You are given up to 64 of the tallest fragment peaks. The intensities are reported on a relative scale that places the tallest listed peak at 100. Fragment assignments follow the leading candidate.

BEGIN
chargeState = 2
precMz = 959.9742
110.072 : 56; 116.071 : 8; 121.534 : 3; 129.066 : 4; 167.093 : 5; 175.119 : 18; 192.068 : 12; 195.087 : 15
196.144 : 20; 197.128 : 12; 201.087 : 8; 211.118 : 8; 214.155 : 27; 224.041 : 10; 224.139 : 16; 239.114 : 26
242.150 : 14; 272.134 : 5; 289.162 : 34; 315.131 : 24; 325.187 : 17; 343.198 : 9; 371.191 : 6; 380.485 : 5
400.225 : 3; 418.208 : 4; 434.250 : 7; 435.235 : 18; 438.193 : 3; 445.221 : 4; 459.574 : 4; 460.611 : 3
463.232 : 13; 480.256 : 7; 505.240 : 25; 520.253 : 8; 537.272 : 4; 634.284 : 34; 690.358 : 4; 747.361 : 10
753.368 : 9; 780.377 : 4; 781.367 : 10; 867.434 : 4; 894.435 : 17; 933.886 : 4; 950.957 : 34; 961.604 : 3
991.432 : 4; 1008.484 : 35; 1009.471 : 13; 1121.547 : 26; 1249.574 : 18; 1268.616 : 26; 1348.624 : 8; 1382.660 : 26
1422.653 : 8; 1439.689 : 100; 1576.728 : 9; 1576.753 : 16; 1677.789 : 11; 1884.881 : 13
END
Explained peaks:
H immonium: 110.072
int(HG-CO): 167.093
y1: 175.119
int(HG): 195.087
int(TH-CO): 211.118
a2: 214.155
b2-H2O: 224.139
int(TH): 239.114
b2: 242.150
y2-NH3: 272.134
y2: 289.162
b3-H2O: 325.187
b3: 343.198
y3: 418.208
b4-NH3: 463.232
b4: 480.256
y4: 505.240
b5-NH3: 520.253
b5: 537.272
y5: 634.284
y6: 747.361
b7-H2O: 780.377
b7-NH3: 781.367
y7: 894.435
precursor-H2O^2: 950.957
y8-NH3: 991.432
y8: 1008.484
y9: 1121.547
y10: 1268.616
y11: 1382.660
y12-NH3: 1422.653
y12: 1439.689
y13: 1576.753
y14: 1677.789
Top hit: QITHGNFINFLESENR
Estimated confidence: 0.99
Elemental formula: C84H127N25O27 | Precursor error: +0.3 ppm | Intensity explained: 74% | Cleavages seen: 14 of 15 | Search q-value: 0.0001 | Source protein: Oligopeptidase PepF (pepF, O31605) | Location: 262-277 | Protein's organism: Bacillus subtilis | Stretches of unproven order: Q1-I2

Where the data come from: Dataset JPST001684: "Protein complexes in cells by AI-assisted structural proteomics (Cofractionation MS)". Source species: Bacillus subtilis subsp. subtilis str. 168. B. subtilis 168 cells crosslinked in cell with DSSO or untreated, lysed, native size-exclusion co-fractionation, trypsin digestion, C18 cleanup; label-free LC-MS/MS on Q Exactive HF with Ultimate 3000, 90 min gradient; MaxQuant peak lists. The sample: strain: 168. Enzyme used for proteolysis: trypsin.